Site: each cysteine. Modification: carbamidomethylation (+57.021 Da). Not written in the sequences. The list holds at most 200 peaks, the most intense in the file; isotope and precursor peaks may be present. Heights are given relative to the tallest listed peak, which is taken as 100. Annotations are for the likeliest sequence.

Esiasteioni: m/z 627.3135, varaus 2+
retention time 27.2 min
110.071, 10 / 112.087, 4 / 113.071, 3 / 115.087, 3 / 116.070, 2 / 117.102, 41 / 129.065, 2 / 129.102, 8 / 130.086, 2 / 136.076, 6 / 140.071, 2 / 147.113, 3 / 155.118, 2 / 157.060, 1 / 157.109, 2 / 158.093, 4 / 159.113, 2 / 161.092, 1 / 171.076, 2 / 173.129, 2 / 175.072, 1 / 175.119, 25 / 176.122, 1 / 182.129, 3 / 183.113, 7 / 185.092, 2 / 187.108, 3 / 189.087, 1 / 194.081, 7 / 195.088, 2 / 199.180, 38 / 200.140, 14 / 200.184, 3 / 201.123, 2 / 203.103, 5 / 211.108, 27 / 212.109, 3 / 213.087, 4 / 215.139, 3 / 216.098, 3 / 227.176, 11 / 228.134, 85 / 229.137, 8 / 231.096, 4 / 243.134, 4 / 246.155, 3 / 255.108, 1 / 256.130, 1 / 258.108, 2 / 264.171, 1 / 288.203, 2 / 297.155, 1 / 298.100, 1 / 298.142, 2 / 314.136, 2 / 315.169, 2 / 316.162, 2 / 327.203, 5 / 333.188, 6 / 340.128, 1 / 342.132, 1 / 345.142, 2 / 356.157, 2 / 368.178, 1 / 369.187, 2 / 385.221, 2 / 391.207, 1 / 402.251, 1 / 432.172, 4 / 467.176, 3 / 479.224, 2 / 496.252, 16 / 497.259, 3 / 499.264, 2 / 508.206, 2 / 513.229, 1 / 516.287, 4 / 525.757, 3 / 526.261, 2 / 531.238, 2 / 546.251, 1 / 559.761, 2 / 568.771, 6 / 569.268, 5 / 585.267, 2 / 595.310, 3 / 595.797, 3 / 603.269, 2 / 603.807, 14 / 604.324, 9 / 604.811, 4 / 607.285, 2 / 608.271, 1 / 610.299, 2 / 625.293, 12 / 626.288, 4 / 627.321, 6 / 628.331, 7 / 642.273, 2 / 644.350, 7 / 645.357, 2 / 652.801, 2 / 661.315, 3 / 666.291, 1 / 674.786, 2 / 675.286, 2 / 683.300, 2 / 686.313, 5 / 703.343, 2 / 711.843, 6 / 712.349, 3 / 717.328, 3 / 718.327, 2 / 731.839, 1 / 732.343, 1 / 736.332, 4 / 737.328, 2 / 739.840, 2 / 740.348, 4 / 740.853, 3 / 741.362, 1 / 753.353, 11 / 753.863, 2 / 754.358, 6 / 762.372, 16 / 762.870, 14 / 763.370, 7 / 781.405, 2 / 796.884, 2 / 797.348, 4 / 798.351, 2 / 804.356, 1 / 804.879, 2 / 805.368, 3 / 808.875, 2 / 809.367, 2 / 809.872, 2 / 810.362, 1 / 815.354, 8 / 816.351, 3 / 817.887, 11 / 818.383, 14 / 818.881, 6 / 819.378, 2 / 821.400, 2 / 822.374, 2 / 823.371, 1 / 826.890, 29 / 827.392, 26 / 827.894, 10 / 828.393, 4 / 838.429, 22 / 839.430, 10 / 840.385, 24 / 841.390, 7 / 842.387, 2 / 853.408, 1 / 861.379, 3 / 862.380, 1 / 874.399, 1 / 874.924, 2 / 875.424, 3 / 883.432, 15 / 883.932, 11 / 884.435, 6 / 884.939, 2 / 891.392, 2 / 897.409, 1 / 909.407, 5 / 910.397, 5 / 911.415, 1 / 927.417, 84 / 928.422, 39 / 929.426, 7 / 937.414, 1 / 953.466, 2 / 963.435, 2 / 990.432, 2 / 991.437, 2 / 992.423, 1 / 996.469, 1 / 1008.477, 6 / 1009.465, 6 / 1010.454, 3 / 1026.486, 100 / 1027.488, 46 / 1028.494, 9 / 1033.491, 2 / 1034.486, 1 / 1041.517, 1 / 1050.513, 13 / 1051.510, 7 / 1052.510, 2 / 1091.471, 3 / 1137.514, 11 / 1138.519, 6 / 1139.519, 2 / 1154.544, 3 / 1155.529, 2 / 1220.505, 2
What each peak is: {"175.119": "y1+", "246.155": "y2+", "333.188": "y3+", "496.252": "y4+", "625.293": "y5+", "753.353": "y6+", "840.385": "y7+", "927.417": "y8+", "1026.486": "y9+", "1154.544": "y10+", "228.134": "b2+", "327.203": "b3+", "157.109": "y1-H2O+", "158.093": "y1-NH3+", "316.162": "y3-NH3+", "479.224": "y4-NH3+", "607.285": "y5-H2O+", "608.271": "y5-NH3+", "736.332": "y6-NH3+", "368.178": "y6-H2O++", "822.374": "y7-H2O+", "909.407": "y8-H2O+", "910.397": "y8-NH3+", "1009.465": "y9-NH3+", "1137.514": "y10-NH3+", "568.771": "y10-H2O++", "211.108": "b2-NH3+", "991.437": "b9-NH3+", "200.140": "a2+", "157.060": "SS-H2O internal", "159.113": "VS-CO internal", "175.072": "SS internal", "187.108": "VS internal", "216.098": "SQ internal", "258.108": "QE internal", "297.155": "QVS-H2O internal", "315.169": "QVS internal", "345.142": "SQE internal", "432.172": "SSQE internal", "508.206": "SQEY internal", "112.087": "R-NH3 immonium", "136.076": "Y immonium", "176.122": "y1+ 13C", "212.109": "b2-NH3+ 13C", "229.137": "b2+ 13C", "497.259": "y4+ 13C", "569.268": "y10-H2O++ 13C", "737.328": "y6-NH3+ 13C", "754.358": "y6+ 13C", "823.371": "y7-H2O+ 13C", "841.390": "y7+ 13C", "842.387": "y7+ 13C2", "928.422": "y8+ 13C", "929.426": "y8+ 13C2", "1027.488": "y9+ 13C", "1028.494": "y9+ 13C2", "1138.519": "y10-NH3+ 13C", "1139.519": "y10-NH3+ 13C2"}
Putative peptide: VQVSSQEYSAR
Conf.: fairly confident, 90%
Intensity explained: 50% | Cleavages seen: 10 of 10 | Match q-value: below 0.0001 | Measured neutral mass: 1252.612 Da | Order taken from the database: none
Further peaks fit a co-eluting peptide: LLETTDRPDGHQNNLR, charge 3, m/z 626.99; its peaks: b2+ 227.176, y2+ 288.203, y4+ 516.287, y5+ 644.350, y6+ 781.405, y7+ 838.429, b9+ 1041.517, y9+ 1050.513

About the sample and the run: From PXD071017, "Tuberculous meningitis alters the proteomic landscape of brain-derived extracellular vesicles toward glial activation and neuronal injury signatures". Sample source (organism): Oryctolagus cuniculus. Conditions of this sample: material: brain-derived extracellular vesicles. Protease for the digest: trypsin. Recorded on Orbitrap Exploris 240.